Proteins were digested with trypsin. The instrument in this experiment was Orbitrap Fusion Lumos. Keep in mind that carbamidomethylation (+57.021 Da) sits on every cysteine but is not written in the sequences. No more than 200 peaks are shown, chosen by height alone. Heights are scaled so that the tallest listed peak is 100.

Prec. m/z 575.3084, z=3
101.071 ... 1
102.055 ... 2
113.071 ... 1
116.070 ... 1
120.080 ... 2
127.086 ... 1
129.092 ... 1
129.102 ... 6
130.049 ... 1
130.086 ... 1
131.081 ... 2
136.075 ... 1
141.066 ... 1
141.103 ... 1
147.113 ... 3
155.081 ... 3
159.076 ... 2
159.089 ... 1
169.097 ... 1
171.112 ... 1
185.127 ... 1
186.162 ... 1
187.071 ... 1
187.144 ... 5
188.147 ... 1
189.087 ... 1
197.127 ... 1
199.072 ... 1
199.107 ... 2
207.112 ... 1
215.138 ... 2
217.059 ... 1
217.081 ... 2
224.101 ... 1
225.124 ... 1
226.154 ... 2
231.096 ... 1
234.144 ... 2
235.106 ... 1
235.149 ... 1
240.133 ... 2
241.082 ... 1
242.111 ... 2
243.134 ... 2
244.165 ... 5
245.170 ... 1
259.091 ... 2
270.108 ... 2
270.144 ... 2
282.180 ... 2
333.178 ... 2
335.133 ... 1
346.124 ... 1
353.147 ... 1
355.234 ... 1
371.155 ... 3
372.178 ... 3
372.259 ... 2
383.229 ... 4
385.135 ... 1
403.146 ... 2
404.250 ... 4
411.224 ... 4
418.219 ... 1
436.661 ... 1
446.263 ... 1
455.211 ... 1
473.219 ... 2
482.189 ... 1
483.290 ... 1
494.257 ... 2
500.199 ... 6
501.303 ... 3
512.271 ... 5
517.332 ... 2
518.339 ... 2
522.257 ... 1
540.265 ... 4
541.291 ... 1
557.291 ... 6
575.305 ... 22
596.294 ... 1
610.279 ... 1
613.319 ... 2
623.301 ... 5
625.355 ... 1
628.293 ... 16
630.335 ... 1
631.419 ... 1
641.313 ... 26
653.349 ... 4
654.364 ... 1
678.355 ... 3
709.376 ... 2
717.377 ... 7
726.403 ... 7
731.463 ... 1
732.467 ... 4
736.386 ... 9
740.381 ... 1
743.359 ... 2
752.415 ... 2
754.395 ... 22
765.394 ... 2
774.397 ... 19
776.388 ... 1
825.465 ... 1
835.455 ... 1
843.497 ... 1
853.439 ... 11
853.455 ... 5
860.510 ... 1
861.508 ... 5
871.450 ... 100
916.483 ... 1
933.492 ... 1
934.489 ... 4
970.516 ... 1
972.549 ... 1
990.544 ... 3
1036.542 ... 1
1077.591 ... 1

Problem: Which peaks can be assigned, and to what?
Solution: 147.113: y1, 244.165: y2, 372.259: y3, 501.303: y4, 717.377: y6, 774.397: y7, 871.450: y8, 970.516: y9, 199.107: b2, 270.144: b3, 383.229: b4, 512.271: b5, 641.313: b6, 754.395: b7, 129.102: y1-H2O, 130.086: y1-NH3, 226.154: y2-H2O, 355.234: y3-NH3, 483.290: y4-H2O, 613.319: y5-NH3, 853.439: y8-H2O, 494.257: b5-H2O, 623.301: b6-H2O, 736.386: b7-H2O, 835.455: b8-H2O, 171.112: a2, 726.403: a7, 575.305: prec^3, 127.086: int(PG-CO), 141.103: int(PA-CO), 155.081: int(PG), 169.097: int(PA), 185.127: int(AL), 189.087: int(SE-CO), 197.127: int(VP), 199.072: int(SE-H2O), 215.138: int(LE-CO), 217.081: int(SE), 224.101: int(PGS-H2O), 225.124: int(LE-H2O), 231.096: int(EE-CO), 241.082: int(EE-H2O), 242.111: int(PGS), 243.134: int(LE), 259.091: int(EE), 282.180: int(PAL), 346.124: int(SEE), 371.155: int(PGSE), 372.178: int(LEE), 403.146: int(GSEE), 411.224: int(PALE), 500.199: int(PGSEE), 540.265: int(PALEE), 628.293: int(PGSEEK), 653.349: int(PALEEL), 102.055: immonium E, 245.170: y2 M+1

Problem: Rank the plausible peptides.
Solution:
1. TPALEELVPGSEEKPK, probability 99%

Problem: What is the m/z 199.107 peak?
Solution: Peak m/z 199.107 -> b2: the first 2 residues (TP), charge 1+.